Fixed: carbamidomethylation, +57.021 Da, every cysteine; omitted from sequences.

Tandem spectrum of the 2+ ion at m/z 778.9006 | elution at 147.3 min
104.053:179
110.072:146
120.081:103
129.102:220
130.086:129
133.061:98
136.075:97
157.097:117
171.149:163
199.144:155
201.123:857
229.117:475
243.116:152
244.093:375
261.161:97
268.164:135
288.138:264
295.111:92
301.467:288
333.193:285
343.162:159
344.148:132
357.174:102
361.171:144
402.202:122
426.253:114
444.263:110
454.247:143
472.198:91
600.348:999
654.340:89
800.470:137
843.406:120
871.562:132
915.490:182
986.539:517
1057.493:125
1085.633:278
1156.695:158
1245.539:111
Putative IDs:
#1 DIDQVADSLPGLWK - 99%
PTMs: none | Elemental formula: C70H109N17O23 | Theoretical neutral mass: 1555.7882 Da | Matched intensity: 59% | Neutral mass: 1555.787 Da | Termini: one end was not made by the enzyme | Residues the ladder does not order: D1-I2, S8-L9, P10-L12, W13-K14
Peak assignments: y5 = 600.348, a2 = 201.123, y9 = 986.539, b2 = 229.117, DQ internal = 244.093, y2 = 333.193, y1-H2O = 129.102, y8 = 915.490, DQV internal = 343.162, PGLW internal = 454.247, y7 = 800.470, LPG internal = 268.164, b3 = 344.148, y1-NH3 = 130.086, IDQ internal = 357.174, b4 = 472.198

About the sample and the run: Organism: Sus scrofa domesticus. Digestion of the proteins employed trypsin. Fragment spectra were generated by HCD and measured on Q Exactive HF.